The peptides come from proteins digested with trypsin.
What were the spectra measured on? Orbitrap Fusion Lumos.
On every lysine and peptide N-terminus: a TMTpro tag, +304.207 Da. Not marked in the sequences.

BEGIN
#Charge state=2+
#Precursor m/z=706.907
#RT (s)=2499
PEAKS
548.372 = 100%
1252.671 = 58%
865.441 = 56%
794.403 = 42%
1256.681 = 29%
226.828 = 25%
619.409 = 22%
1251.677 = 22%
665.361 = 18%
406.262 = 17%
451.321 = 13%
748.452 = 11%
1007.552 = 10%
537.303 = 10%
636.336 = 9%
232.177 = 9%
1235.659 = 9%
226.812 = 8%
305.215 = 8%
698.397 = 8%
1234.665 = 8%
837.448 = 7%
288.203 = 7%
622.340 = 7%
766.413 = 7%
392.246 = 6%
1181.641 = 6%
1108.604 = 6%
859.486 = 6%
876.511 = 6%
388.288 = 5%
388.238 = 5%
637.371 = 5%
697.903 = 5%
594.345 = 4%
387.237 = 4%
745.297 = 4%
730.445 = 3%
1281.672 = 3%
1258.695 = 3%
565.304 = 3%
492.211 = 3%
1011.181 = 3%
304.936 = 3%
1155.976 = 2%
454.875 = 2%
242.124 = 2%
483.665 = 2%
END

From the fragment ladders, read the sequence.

The precursor, m/z 706.907 with charge state 2+, has neutral mass 1411.799 Da.

y ladder, starting at 19.018 for water plus a proton, read from the C-terminus:
y1 451.321: +432.303 = K(+304.21)
y2 548.372: +97.051 = P
y3 619.409: +71.037 = A
y4 748.452: +129.043 = E
y5 876.511: +128.059 = Q
y6 1007.552: +131.041 = M
Intact peptide (MH+) less the final y ion: 405.25 = T with the terminal +304.21

Stepping through the b ions from the N-terminus, beginning from a proton (1.007):
b1 406.262: +405.255 = T with the terminal +304.21
b2 537.303: +131.041 = M
b3 665.361: +128.058 = Q
b4 794.403: +129.042 = E
b5 865.441: +71.038 = A
The last b ion falls 529.36 short of MH+ minus water, which corresponds to a gap consistent with K(+304.21) + P

matched_peptide = TMQEAPK; calculated_mass = 1411.799 Da.

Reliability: 99%
Identified fragments: {"tag ion": 305.215, "b1": 406.262, "y1": 451.321, "b2": 537.303, "y2": 548.372, "y3": 619.409, "a3": 637.371, "b3": 665.361, "parent-H2O 2+": 697.903, "parent-NH3 2+": 698.397, "y4-H2O": 730.445, "y4": 748.452, "a4": 766.413, "b4": 794.403, "a5": 837.448, "y5-NH3": 859.486, "b5": 865.441, "y5": 876.511, "y6": 1007.552}